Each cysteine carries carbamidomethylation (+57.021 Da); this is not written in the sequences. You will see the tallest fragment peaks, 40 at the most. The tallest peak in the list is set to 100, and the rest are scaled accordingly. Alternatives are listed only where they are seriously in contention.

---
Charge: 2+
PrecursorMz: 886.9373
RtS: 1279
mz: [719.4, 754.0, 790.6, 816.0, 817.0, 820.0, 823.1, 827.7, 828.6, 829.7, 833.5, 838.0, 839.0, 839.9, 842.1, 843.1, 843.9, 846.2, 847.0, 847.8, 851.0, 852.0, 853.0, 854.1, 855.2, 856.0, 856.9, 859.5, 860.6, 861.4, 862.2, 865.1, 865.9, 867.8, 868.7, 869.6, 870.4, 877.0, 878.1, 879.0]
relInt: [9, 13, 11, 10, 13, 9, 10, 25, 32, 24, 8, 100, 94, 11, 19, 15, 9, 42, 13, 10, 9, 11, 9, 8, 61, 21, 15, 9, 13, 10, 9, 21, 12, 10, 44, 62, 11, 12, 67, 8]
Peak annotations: 878.1 [parent-H2O++]
Candidates, best first:
#1 EHWANDKEM(ox)AVTVVK | 0.60
#2 something else | 0.40

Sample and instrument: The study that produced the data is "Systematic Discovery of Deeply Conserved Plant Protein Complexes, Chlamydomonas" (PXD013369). The sample was prepared from Chlamydomonas reinhardtii. Native lysis (liquid N2 grinding, freeze-thaw, NP40 buffer, sonication) or CelLytic PN nuclear extraction; SEC (BioSep-SEC-s4000) or mixed-bed ion exchange (PolyWAX-PolyWAX-PolyCAT); trypsin digestion (SP3 or in solution); C18 desalting; 75 min topspeed CID LC-MS/MS on Orbitrap Fusion or Fusion Lumos. Sample details: run type: fraction series; material: whole cells; fraction: 50. Digested with trypsin. These are CID spectra. Expect fragment mass errors of up to 0.5 m/z.